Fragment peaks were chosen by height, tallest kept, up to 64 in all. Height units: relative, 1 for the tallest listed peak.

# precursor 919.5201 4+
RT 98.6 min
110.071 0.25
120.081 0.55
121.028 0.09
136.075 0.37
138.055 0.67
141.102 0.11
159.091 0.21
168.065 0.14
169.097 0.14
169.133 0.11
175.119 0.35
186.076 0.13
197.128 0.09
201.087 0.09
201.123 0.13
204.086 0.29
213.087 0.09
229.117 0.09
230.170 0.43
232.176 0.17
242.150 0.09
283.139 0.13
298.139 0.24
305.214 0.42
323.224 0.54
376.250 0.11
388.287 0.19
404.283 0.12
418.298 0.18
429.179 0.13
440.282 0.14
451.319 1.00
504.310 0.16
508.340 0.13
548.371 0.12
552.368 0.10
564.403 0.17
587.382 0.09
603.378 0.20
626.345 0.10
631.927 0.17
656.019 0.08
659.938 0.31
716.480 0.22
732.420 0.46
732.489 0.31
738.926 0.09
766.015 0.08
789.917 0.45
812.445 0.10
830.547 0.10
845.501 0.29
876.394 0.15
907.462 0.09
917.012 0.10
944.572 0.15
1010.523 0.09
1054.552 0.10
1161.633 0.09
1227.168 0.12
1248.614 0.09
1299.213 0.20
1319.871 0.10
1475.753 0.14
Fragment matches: 451.319 = y1+; 564.403 = y2+; 732.489 = y4+; 659.938 = y7++; 716.480 = y8++; 766.015 = y9++; 376.250 = b1+; 504.310 = b2+; 603.378 = b3+; 732.420 = b4+; 845.501 = b5+; 944.572 = b6+; 1475.753 = b11+; 298.139 = int(EPA); 429.179 = int(PAEM); 587.382 = int(GPK(+304.21)); 305.214 = tag ion
Assignment: (+304.21)-AQVEIVTDGEEPAEMIQVLGPK(+304.21)PALK(+304.21)
How sure: high, 90%
Next best: n/a
PTMs: a TMTpro tag on the N-terminus, a TMTpro tag on K22 and a TMTpro tag on K26
Matched intensity: 35%
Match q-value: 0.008
Protein match: Macrophage-capping protein (CAPG, P40121)
Precursor neutral mass: 3674.051 Da
Order not fixed by the main ion series: T7-E11, P12-Q17, G20-K22, P23-A24

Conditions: The sample is from Homo sapiens. Protein digestion was performed with trypsin. Spectra from Orbitrap Exploris 480, fragmentation method HCD.